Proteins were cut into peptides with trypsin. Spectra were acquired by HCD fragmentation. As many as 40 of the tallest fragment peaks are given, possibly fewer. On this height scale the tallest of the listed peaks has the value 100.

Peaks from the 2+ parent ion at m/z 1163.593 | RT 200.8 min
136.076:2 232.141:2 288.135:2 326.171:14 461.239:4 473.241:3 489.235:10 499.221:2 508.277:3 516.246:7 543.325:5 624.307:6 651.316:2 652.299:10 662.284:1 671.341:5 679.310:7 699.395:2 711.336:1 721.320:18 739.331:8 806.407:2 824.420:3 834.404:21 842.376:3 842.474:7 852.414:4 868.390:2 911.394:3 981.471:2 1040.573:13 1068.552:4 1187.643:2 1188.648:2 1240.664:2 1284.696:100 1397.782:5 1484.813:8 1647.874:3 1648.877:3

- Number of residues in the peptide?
  A total of 20 residues.

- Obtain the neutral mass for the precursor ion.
  Neutral mass: 2325.171 Da; formula: (m/z − 1.00728) × 2.

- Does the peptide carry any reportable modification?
  Yes: carbamylation on the N-terminus.

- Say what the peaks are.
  {"1284.696": "y12", "326.171": "int. PLD", "1040.573": "y10", "489.235": "int. PLDY", "652.299": "int. PLDYY", "1484.813": "y14", "739.331": "int. PLDYYS", "842.474": "y8", "516.246": "b4", "679.310": "b5", "1397.782": "y13", "543.325": "y5", "1068.552": "y19²⁺", "461.239": "int. YSIP", "842.376": "b6", "911.394": "b7-H2O", "1648.877": "y15+i", "1647.874": "y15", "651.316": "a5", "288.135": "b2", "1188.648": "y11+i", "232.141": "y2", "1187.643": "y11", "136.076": "imm. Y", "699.395": "y13²⁺"}

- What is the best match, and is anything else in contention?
  (+43.01)-FPLDYYSIPFPTPTTPLTGR
Estimated confidence: confident

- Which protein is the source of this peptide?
  Ubiquitin-associated protein 2-like (UBAP2L, Q14157), residues 830 to 849.